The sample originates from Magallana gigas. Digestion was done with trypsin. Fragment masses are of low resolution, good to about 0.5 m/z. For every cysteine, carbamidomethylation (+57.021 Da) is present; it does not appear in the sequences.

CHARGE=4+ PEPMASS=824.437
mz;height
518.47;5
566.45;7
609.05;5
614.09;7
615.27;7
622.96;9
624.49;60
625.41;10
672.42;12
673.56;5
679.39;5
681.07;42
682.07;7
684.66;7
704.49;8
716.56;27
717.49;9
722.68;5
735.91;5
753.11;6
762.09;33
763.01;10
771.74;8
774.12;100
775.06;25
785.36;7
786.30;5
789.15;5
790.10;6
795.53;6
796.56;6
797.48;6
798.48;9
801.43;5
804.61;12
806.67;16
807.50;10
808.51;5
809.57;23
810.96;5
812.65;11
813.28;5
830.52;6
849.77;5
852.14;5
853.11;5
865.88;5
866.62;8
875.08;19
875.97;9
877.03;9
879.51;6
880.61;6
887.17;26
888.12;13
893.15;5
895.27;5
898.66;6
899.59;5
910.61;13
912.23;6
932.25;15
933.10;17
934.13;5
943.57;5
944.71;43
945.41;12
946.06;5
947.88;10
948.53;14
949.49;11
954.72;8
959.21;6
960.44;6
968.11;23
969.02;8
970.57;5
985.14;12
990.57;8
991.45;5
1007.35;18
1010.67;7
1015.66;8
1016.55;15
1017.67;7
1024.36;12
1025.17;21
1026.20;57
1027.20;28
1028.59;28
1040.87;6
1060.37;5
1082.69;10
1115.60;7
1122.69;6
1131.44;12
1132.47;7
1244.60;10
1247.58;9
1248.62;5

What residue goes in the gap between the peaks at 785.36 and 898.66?
A residue mass of 113.08, that of leucine or isoleucine (L/I), matches the observed gap of 113.30.

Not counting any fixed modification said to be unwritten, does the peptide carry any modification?
No reportable modification.

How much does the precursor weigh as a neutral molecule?
3293.719 Da; that is (m/z − 1.00728) times 4.

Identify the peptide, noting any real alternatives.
{"FESVHPSIYAIYDLIDAIPDHLIQQQIR": "99%"}

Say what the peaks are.
774.12 -> y_13++, 624.49 -> y_10++, 1026.20 -> y_17++, 944.71 -> y_16++, 681.07 -> y_11++, 762.09 -> b_13++, 887.17 -> y_15++, 809.57 -> b_14-H2O++, 968.11 -> b_17++, 875.08 -> b_15++, 672.42 -> y_5+, 1131.44 -> b_10+, 1082.69 -> y_18++, 1244.60 -> b_11+, 622.96 -> b_11++, 1247.58 -> y_10+, 1015.66 -> b_18-H2O++, 785.36 -> y_6+, 1132.47 -> b_10+ 13C, 898.66 -> y_7+, 1248.62 -> y_10+ 13C, 673.56 -> y_5+ 13C, 1060.37 -> b_9+

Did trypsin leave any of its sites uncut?
No, none.

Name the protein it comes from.
Centaurin-gamma-1A (CGI_10013635, K1QPI3), residues 24 to 51 (shared; other genes: 1).

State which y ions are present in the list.
y5, y6, y7, y10, y11, y13, y15, y16, y17 and y18.